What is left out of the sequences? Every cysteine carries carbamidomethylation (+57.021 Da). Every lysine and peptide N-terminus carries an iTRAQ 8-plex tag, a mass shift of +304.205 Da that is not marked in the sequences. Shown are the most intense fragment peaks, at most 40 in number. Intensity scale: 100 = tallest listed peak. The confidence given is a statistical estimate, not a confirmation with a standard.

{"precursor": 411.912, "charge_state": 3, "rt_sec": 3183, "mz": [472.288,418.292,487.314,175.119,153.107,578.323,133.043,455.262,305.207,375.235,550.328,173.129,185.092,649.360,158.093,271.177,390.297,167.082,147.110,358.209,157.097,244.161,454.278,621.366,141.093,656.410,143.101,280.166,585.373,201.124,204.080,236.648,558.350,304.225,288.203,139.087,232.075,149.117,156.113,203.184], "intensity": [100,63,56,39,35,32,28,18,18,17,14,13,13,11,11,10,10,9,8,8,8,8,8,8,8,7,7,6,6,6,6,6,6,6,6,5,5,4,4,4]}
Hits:
* LCAIPSLR: 0.99
Mods: only the fixed ones | Chemical formula: C47[13C]7H96N15[15N]O14S | Calculated mass: 1232.7218 Da | Explained intensity: 71% | Backbone bonds with an ion: 7 of 7 | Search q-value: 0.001 | Observed mass: 1232.714 Da | Stretches of unproven order: none
Ions assigned: 472.29 -> y4+; 418.29 -> b1+; 175.12 -> y1+; 578.32 -> b2+; 133.04 -> imm(C(cam)); 455.26 -> y4-NH3+; 375.24 -> y3+; 550.33 -> a2+; 173.13 -> internal SL-CO; 185.09 -> internal PS; 649.36 -> b3+; 158.09 -> y1-NH3+; 271.18 -> y2-NH3+; 167.08 -> internal PS-H2O; 358.21 -> y3-NH3+; 157.10 -> internal PS-CO; 454.28 -> y4-H2O+; 621.37 -> a3+; 656.41 -> y6+; 585.37 -> y5+; 201.12 -> internal SL; 204.08 -> internal CA-CO; 236.65 -> y4++; 288.20 -> y2+; 232.08 -> internal CA

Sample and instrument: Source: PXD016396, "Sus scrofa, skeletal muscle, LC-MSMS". Source organism: Sus scrofa domesticus. Experimental condition: run type: fraction series; strain: Duroc x Landrace x Large White crossbred; material: longissimus dorsi skeletal muscle; multiplexed diets: control (1.31% lysine), lysine deficiency (0.83% lysine), lysine rescue, pooled reference; fraction: 14. Proteins were digested with trypsin. The peptide ions were fragmented by HCD; the mass spectrometer was Orbitrap Fusion.